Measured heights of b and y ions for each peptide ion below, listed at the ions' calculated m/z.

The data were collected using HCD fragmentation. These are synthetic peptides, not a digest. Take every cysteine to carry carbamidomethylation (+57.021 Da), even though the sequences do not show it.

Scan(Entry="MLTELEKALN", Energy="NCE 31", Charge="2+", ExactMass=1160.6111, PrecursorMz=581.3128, mz_array=[133.061, 245.132, 346.180, 445.277, 459.251, 574.320, 588.306, 687.404, 717.349, 816.446, 845.444, 916.481, 917.494, 1029.565, 1030.578], intensity_array=[233, 488, 140, 116, 70, 1000, 23, 256, 47, 140, 23, 209, 488, 70, 93], ion=["y1", "b2", "b3", "y4", "y8^2", "y5", "b5", "y6", "b6", "y7", "b7", "b8", "y8", "b9", "y9"])

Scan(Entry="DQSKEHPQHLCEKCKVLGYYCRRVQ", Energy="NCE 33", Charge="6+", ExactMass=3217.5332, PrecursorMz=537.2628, mz_array=[147.076, 240.131, 244.093, 331.125, 363.169, 402.246, 405.541, 441.224, 481.263, 522.756, 534.606, 544.249, 551.267, 577.305, 593.263, 600.791, 607.809, 620.319, 635.961, 657.343, 668.984, 673.662, 711.357, 721.390, 725.321, 757.043, 801.406, 832.080, 865.453, 1009.990], intensity_array=[330, 50, 140, 10, 80, 20, 20, 30, 20, 70, 80, 80, 680, 60, 80, 30, 1000, 80, 30, 310, 20, 110, 70, 80, 60, 70, 70, 30, 20, 10], ion=["y1", "y5^3", "b2", "b3", "b9^3", "y3", "y9^3", "y6^2", "y11^3", "y7^2", "y12^3", "b9^2", "y8^2", "y13^3", "b14^3", "b10^2", "y9^2", "y14^3", "b15^3", "y10^2", "b16^3", "y15^3", "y16^3", "y11^2", "b6", "y17^3", "y12^2", "y19^3", "y13^2", "y15^2"])

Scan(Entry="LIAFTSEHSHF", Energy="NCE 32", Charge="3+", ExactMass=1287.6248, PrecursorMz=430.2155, mz_array=[166.086, 227.175, 303.145, 372.159, 390.177, 422.683, 496.217, 527.236, 656.279, 743.311, 844.358, 991.427], intensity_array=[900, 230, 410, 260, 320, 330, 320, 330, 190, 590, 1000, 190], ion=["y1", "b2", "y2", "y6^2", "y3", "y7^2", "y8^2", "y4", "y5", "y6", "y7", "y8"])

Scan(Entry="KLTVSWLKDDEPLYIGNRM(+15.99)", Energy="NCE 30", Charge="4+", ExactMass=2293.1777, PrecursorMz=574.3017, mz_array=[166.053, 242.186, 303.655, 343.234, 385.187, 436.197, 442.302, 471.586, 493.219, 529.334, 593.827, 606.303, 658.348, 706.875, 715.414, 763.417, 769.366, 828.498, 844.948, 882.450, 1315.689], intensity_array=[50, 40, 170, 20, 80, 60, 80, 10, 1000, 40, 70, 460, 570, 150, 60, 450, 300, 90, 150, 10, 10], ion=["y1", "b2", "y5^2", "b3", "y6^2", "y3", "b4", "b12^3", "y4", "b5", "b10^2", "y5", "b11^2", "b12^2", "b6", "b13^2", "y6", "b7", "b14^2", "y7", "b11"])

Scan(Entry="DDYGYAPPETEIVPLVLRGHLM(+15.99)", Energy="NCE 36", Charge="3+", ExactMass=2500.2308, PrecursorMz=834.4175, mz_array=[166.053, 231.061, 279.137, 394.124, 416.196, 451.146, 473.218, 575.842, 614.209, 629.319, 685.246, 742.403, 747.429, 841.471, 860.477, 909.003, 944.522, 954.555, 1051.608, 1150.677, 1263.761, 1392.803], intensity_array=[80, 90, 70, 90, 10, 240, 30, 10, 80, 20, 50, 30, 20, 20, 80, 1000, 60, 20, 340, 90, 40, 20], ion=["y1", "b2", "y2", "b3", "y3", "b4", "y4", "y10^2", "b5", "y5", "b6", "y6", "y13^2", "y7", "y15^2", "y16^2", "y17^2", "y8", "y9", "y10", "y11", "y12"])

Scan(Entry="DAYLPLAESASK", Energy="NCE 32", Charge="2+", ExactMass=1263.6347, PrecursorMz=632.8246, mz_array=[187.071, 234.145, 305.182, 350.135, 392.214, 401.719, 458.261, 463.219, 521.257, 592.294, 705.378, 802.430, 915.515, 1078.578], intensity_array=[80, 20, 10, 450, 70, 180, 20, 30, 50, 110, 50, 1000, 130, 40], ion=["b2", "y2", "y3", "b3", "y4", "y8^2", "y9^2", "b4", "y5", "y6", "y7", "y8", "y9", "y10"])

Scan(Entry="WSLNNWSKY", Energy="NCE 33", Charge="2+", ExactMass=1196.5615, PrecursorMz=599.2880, mz_array=[182.081, 274.119, 310.176, 397.208, 462.732, 501.246, 583.287, 615.289, 697.330, 801.368, 811.373, 924.457, 1011.489], intensity_array=[270, 390, 490, 450, 20, 50, 280, 250, 230, 20, 490, 590, 1000], ion=["y1", "b2", "y2", "y3", "y7^2", "b4", "y4", "b5", "y5", "b6", "y6", "y7", "y8"])

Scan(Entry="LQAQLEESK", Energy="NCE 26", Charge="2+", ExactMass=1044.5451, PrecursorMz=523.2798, mz_array=[147.113, 234.145, 242.150, 313.187, 363.187, 441.246, 466.738, 492.230, 605.314, 733.373, 804.410, 932.468], intensity_array=[10, 60, 420, 70, 40, 20, 60, 70, 100, 110, 1000, 70], ion=["y1", "y2", "b2", "b3", "y3", "b4", "y8^2", "y4", "y5", "y6", "y7", "y8"])